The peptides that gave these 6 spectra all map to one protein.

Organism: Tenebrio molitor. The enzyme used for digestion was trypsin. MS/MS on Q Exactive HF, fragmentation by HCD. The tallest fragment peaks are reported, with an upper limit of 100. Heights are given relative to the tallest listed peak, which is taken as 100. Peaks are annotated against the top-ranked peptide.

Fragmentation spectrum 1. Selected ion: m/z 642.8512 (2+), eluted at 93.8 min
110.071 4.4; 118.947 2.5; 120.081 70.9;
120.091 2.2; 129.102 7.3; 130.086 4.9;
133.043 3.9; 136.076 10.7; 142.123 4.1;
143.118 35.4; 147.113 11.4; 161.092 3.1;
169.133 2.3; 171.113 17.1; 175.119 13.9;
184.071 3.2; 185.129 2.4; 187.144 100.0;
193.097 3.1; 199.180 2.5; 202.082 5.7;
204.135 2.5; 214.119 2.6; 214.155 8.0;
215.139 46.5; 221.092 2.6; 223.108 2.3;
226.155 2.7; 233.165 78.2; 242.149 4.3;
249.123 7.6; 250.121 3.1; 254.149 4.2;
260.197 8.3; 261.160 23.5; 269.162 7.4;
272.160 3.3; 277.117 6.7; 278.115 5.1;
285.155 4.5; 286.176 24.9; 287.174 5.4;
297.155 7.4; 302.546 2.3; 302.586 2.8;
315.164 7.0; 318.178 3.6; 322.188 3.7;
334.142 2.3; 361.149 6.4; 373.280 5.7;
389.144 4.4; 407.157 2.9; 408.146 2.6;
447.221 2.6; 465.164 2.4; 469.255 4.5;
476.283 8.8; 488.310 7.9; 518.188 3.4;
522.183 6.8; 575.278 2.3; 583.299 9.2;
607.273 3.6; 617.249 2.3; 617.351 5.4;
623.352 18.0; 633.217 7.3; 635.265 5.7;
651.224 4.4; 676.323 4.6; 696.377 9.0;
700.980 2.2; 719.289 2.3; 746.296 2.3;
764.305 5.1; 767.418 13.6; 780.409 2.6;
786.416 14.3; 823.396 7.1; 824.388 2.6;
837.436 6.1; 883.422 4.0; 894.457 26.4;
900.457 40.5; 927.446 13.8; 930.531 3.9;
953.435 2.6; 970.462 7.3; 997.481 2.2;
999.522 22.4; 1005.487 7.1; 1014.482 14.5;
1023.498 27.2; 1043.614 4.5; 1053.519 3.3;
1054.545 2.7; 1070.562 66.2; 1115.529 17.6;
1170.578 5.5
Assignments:
immonium F 120.081
immonium Y 136.076
int(AV-CO) 143.118
int(AV) 171.113
y(1) 175.119
int(IA) 185.129
a(2) 187.144
int(VN) 214.119
b(2) 215.139
int(NY) 278.115
int(AVN) 285.155
b(3) 286.176
y(4) 476.283
y(5) 623.352
y(6) 786.416
y(7) 900.457
y(8) 999.522
y(9) 1070.562
Top candidate: TIAVNYFSTLR [confident]
Probable co-eluting peptide: LFEGGYEDIIK, charge 2, m/z 642.33; its peaks: y(1) 147.113, y(2) 260.197, b(2) 261.160, y(3) 373.280, b(4) 447.221, y(4) 488.310, y(5) 617.351, y(6) 780.409, y(7) 837.436, y(8) 894.457, y(9) 1023.498

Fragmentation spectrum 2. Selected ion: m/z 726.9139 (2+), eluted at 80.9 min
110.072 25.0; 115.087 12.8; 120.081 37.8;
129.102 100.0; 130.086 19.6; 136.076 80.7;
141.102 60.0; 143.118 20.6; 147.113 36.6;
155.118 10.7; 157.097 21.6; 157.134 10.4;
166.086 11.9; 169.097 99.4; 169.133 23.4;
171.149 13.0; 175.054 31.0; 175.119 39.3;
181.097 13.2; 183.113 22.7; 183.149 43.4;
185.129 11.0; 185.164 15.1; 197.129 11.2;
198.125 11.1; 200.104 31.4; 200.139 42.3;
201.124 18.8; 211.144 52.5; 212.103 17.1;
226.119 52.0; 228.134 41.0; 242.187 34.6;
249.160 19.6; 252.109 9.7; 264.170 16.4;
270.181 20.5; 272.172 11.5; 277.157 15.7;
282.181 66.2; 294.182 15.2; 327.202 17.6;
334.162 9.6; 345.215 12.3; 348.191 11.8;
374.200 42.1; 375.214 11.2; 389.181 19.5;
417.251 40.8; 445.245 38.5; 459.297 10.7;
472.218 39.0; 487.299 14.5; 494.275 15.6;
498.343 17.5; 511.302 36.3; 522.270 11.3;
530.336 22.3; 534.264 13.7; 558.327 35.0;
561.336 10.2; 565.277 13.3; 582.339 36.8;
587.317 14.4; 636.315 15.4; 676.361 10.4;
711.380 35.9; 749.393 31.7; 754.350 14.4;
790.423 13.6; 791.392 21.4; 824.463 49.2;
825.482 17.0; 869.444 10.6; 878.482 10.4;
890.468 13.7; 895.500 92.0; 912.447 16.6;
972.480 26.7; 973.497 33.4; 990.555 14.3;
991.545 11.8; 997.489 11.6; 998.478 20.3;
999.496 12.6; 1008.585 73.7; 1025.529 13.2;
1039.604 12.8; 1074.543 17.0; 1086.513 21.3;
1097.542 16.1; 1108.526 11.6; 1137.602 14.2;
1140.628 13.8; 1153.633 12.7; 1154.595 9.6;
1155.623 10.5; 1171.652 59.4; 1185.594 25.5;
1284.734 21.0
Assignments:
immonium H 110.072
y(1)-H2O 129.102
y(1)-NH3 130.086
immonium Y 136.076
a(2) 141.102
y(1) 147.113
b(2) 169.097
y(2)-H2O 242.187
b(3)-H2O 264.170
b(3) 282.181
int(YLA) 348.191
a(4) 417.251
b(4) 445.245
y(4)-NH3 494.275
y(4) 511.302
a(5) 530.336
b(5) 558.327
y(5) 582.339
y(6) 711.380
y(7) 824.463
y(8)-NH3 878.482
y(8) 895.500
y(9) 1008.585
y(10)-H2O 1153.633
y(10) 1171.652
y(11) 1284.734
Top candidate: APLYLALEAHNLK [confident]

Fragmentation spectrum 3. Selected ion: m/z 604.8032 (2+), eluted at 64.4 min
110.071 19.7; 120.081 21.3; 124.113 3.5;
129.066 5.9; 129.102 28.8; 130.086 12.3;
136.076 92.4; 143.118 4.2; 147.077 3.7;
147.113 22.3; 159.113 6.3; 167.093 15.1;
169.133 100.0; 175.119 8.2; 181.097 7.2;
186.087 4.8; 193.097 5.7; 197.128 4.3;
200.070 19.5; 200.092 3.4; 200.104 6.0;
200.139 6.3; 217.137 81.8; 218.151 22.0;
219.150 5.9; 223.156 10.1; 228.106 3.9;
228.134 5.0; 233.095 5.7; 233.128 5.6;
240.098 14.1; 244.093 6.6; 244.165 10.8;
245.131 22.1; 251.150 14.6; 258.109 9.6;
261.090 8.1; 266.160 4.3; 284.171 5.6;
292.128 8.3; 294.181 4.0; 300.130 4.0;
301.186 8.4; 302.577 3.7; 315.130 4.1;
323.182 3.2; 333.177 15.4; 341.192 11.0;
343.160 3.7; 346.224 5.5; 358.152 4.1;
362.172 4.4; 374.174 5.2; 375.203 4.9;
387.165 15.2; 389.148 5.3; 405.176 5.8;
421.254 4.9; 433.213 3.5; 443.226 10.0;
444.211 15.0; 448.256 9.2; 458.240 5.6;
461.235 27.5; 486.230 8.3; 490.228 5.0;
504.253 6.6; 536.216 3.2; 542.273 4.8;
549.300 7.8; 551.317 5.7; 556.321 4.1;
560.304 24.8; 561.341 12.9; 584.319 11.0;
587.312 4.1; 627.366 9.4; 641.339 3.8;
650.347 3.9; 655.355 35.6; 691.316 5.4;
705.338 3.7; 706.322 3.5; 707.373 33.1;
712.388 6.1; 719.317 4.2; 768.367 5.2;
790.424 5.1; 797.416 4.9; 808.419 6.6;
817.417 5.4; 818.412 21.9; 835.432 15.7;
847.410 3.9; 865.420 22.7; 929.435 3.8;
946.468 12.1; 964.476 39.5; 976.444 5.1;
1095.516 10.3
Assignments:
immonium F 120.081
y(1)-H2O 129.102
y(1)-NH3 130.086
y(1) 147.113
y(2)-H2O 200.139
a(2) 217.137
y(2) 218.151
b(2) 245.131
int(QDA) 315.130
y(3) 333.177
int(VQD) 343.160
b(3) 374.174
int(QFV) 375.203
int(EQF-H2O) 387.165
int(MEQ) 389.148
int(EQF) 405.176
y(4)-H2O 443.226
y(4)-NH3 444.211
y(4) 461.235
int(FVQD) 490.228
int(MEQF) 536.216
y(5) 560.304
y(6) 707.373
y(7)-H2O 817.417
y(7)-NH3 818.412
y(7) 835.432
y(8)-H2O 946.468
y(8) 964.476
y(9) 1095.516
Top candidate: LMEQFVQDAK [confident]

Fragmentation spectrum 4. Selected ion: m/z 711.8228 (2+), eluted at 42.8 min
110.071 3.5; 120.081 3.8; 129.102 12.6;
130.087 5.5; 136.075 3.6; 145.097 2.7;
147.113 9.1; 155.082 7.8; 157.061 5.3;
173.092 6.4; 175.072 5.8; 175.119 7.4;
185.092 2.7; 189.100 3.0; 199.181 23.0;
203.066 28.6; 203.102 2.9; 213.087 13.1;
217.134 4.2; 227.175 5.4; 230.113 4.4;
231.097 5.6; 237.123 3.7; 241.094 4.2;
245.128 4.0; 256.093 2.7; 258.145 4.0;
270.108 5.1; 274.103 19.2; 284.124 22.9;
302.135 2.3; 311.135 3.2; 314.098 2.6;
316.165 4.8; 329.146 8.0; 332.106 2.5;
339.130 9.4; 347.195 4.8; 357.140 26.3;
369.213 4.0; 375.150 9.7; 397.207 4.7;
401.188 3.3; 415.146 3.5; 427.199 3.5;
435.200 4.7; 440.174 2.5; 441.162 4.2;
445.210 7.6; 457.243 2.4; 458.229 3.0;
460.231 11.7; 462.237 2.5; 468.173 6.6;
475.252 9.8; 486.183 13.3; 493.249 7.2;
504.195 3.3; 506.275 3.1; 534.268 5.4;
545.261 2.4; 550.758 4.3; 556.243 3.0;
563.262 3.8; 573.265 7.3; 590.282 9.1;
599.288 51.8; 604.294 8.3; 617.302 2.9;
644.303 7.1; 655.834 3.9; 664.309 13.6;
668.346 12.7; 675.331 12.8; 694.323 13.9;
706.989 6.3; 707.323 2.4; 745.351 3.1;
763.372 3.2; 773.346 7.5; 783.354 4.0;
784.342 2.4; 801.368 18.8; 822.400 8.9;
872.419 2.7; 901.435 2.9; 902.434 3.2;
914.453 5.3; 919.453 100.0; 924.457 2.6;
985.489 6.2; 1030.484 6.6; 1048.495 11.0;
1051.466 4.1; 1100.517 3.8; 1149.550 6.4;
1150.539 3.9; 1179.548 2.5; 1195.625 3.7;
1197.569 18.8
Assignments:
immonium F 120.081
y(1)-H2O 129.102
y(1)-NH3 130.087
y(1) 147.113
a(2) 175.072
b(2) 203.066
b(3)-H2O 256.093
y(2)-H2O 258.145
b(3) 274.103
int(ATE-H2O) 284.124
int(ATE) 302.135
int(AEQ-H2O) 311.135
int(PFA) 316.165
int(AEQ) 329.146
y(3) 347.195
b(4)-H2O 357.140
b(4) 375.150
int(EPFA) 445.210
y(4)-H2O 457.243
y(4)-NH3 458.229
y(8)²⁺ 460.231
y(4) 475.252
b(5)-H2O 486.183
b(5) 504.195
int(PFAEQ) 573.265
y(5) 604.294
int(PFAEQA) 644.303
y(6) 675.331
y(7) 822.400
y(8)-H2O 901.435
y(8)-NH3 902.434
y(8) 919.453
y(9)-H2O 1030.484
y(9) 1048.495
y(10) 1149.550
Top candidate: SDATEPFAEQAEK [confident]
Probable co-eluting peptide: LLPDALHTQC[Carbamidomethyl]QK, charge 2, m/z 712.37; its peaks: b(2) 227.175, y(3) 435.200, y(4) 563.262, y(5) 664.309, y(6) 801.368, y(7) 914.453, y(8) 985.489, y(9) 1100.517, y(10) 1197.569

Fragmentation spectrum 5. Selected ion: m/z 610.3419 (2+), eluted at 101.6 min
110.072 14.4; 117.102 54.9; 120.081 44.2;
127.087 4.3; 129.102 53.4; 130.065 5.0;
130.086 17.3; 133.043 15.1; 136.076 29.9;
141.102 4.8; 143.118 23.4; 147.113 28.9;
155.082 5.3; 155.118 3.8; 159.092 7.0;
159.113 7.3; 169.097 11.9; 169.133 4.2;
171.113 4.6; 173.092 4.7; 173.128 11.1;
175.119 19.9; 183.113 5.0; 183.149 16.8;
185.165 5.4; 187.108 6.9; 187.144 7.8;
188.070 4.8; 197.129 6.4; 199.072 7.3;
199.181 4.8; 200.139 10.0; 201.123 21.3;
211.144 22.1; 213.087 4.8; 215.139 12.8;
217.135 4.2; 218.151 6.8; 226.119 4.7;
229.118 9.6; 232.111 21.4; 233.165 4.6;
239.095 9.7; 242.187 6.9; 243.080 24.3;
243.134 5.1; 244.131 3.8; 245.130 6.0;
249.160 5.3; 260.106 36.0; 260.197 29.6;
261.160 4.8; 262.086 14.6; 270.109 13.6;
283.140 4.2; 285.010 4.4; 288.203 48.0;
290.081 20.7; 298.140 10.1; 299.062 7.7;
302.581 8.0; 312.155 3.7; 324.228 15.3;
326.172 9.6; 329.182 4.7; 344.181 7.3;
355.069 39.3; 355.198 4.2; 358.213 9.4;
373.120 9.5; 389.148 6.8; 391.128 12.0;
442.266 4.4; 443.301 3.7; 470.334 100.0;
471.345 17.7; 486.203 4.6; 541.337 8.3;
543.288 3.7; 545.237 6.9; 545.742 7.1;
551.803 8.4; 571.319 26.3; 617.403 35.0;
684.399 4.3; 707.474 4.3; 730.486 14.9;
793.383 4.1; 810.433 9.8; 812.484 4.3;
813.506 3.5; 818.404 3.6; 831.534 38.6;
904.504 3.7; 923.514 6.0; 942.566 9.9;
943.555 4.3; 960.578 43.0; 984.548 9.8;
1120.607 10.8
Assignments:
immonium F 120.081
y(1)-H2O 129.102
y(1)-NH3 130.086
immonium C(cam) 133.043
y(1) 147.113
a(2) 232.111
y(2)-H2O 242.187
b(2) 260.106
y(2) 260.197
int(PIL) 324.228
int(ETL-H2O) 326.172
int(ETL) 344.181
int(LFP) 358.213
int(C[Carbamidomethyl]ET-H2O) 373.120
b(3) 389.148
int(C[Carbamidomethyl]ET) 391.128
y(4) 470.334
y(9)-H2O²⁺ 551.803
y(5) 617.403
y(6) 730.486
y(7) 831.534
y(8)-H2O 942.566
y(8)-NH3 943.555
y(8) 960.578
y(9) 1120.607
Top candidate: VC[Carbamidomethyl]ETLFPILK [confident]
Probable co-eluting peptide: AKEIVPGDIVEISVGDKIPADIR, charge 4, m/z 609.35; its peaks: y(1) 175.119, b(2) 200.139, y(2) 288.203, b(3) 329.182, b(4) 442.266, b(5) 541.337, y(5) 571.319, y(6) 684.399, b(8) 810.433, b(9) 923.514, y(9) 984.548

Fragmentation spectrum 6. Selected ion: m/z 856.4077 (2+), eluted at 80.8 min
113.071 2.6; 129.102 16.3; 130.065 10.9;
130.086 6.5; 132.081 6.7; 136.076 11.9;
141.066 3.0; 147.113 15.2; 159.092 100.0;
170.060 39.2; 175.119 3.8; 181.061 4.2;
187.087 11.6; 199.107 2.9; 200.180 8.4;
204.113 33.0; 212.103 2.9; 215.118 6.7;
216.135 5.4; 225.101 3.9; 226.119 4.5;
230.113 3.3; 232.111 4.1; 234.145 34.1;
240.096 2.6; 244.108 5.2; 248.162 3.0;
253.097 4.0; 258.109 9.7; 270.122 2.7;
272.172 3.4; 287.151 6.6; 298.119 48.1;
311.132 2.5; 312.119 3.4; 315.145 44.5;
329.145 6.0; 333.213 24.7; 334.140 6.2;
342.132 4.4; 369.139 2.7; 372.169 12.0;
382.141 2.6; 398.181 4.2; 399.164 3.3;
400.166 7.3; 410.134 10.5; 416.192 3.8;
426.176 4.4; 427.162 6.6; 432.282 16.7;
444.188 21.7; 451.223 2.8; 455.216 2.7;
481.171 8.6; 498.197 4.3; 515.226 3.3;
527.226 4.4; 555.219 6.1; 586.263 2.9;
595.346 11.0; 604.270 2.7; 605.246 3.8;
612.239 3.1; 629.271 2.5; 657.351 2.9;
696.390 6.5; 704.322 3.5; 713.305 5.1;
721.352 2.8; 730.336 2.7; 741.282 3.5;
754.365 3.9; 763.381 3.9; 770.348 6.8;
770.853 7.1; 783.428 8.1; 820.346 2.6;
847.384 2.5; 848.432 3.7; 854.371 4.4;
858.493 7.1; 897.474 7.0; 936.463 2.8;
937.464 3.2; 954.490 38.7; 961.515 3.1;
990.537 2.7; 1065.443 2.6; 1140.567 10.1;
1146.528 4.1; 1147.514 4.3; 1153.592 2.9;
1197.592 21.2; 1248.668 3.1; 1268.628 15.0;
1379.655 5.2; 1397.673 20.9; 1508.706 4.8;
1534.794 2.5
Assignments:
y(1)-H2O 129.102
y(1)-NH3 130.086
immonium Y 136.076
y(1) 147.113
immonium W 159.092
y(2)-H2O 216.135
int(QE-CO) 230.113
y(2) 234.145
int(QE-H2O) 240.096
int(GW) 244.108
int(QE) 258.109
a(2) 287.151
b(2)-NH3 298.119
b(2) 315.145
int(QEA) 329.145
y(3) 333.213
int(AGWG) 372.169
a(3) 416.192
b(3)-H2O 426.176
b(3)-NH3 427.162
y(4) 432.282
b(3) 444.188
int(STYV) 451.223
b(4)-NH3 498.197
b(4) 515.226
b(5)-NH3 555.219
y(5) 595.346
y(6) 696.390
y(14)-H2O²⁺ 754.365
y(7) 783.428
y(8) 897.474
y(9)-NH3 937.464
y(9) 954.490
y(10) 1140.567
y(11) 1197.592
y(12) 1268.628
y(13)-H2O 1379.655
y(13) 1397.673
y(14)-NH3 1508.706
Top candidate: WQEAGWGNSTYVVSK [confident]

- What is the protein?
  carbonyl reductase (NADPH) (GEV33_006520, A0A8J6HKG1).